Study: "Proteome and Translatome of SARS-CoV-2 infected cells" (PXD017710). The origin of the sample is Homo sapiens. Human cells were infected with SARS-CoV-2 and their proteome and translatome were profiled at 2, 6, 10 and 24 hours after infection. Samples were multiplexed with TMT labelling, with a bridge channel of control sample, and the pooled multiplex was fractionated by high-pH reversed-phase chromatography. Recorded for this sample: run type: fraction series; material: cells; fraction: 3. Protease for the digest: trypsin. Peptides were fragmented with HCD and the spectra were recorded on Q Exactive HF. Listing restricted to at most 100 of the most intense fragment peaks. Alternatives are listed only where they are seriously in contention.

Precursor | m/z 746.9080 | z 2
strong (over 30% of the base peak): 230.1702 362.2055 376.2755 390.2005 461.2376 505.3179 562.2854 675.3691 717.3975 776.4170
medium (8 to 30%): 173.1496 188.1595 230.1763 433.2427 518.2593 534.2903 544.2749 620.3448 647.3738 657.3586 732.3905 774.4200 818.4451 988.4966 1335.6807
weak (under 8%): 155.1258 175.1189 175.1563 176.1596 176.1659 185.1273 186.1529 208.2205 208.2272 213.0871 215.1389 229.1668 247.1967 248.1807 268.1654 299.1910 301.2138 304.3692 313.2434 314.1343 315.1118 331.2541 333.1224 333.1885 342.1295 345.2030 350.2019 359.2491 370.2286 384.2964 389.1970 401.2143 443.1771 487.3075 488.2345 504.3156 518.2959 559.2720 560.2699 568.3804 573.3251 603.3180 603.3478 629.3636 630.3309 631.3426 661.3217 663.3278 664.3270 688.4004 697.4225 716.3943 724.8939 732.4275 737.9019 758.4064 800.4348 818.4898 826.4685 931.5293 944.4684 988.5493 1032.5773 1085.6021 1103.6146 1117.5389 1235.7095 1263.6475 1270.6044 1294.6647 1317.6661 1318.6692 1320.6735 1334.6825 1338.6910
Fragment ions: y1 at 376.2755; y2 at 505.3179; y3 at 620.3448; y4 at 717.3975; y5 at 818.4451; y6 at 931.5293; y7 at 1032.5773; y8 at 1103.6146; b1 at 390.2005; b2 at 461.2376; b3 at 562.2854; b4 at 675.3691; b5 at 776.4170; b7 at 988.4966; b8 at 1117.5389; y1-NH3 at 359.2491; y2-H2O at 487.3075; y3-NH3 at 603.3180; y5-H2O at 800.4348; y5-NH3++ at 401.2143; y8-H2O at 1085.6021; b3-H2O at 544.2749; b4-H2O at 657.3586; b5-H2O at 758.4064; a1 at 362.2055; a2 at 433.2427; a3 at 534.2903; a4 at 647.3738; precursor-H2O++ at 737.9019; internal PD at 213.0871; internal TI at 215.1389; internal TPD at 314.1343; internal PDE at 342.1295; internal TPDE at 443.1771; tag ion at 230.1702
Top candidate: (+229.16)-C(+57.02)ATITPDEK(+229.16), probability 99%
Elemental formula: C58[13C]8H111N13[15N]2O21S
Protein match: Isocitrate dehydrogenase [NADP] cytoplasmic (IDH1, O75874)
Organism: Homo sapiens
Observed mass: 1491.801 Da